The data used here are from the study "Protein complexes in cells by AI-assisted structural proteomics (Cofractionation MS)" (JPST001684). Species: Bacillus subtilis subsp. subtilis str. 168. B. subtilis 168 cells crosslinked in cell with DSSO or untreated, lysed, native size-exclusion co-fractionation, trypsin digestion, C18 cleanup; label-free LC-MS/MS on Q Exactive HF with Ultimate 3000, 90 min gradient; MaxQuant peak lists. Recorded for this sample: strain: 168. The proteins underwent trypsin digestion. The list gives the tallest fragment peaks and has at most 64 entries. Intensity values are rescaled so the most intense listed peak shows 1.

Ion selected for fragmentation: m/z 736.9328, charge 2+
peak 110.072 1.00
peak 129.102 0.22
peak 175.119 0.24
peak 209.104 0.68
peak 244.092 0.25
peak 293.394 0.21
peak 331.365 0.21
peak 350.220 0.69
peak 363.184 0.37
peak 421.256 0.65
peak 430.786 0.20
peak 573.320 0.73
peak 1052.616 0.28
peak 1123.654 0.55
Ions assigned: 363.184 is y3 +TDK, 573.320 is y5 +PL, 1052.616 is y9, 1123.654 is y10 +A, 350.220 is b3 +VIH, 421.256 is b4 +A, 129.102 is y1-H2O, 209.104 is int. HA, 110.072 is H immonium
Assignment: VIHALTKHPLTDK (probable)
Modifications: none
Molecular formula: C67H113N19O18
Calculated monoisotopic mass: 1471.8511 Da
Share of listed intensity explained: 82%
Cleavages seen: 4 of 12
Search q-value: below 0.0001
Protein: Transaldolase (tal, P19669)
Residues: 189-201
Species: Bacillus subtilis
Measured neutral mass: 1471.851 Da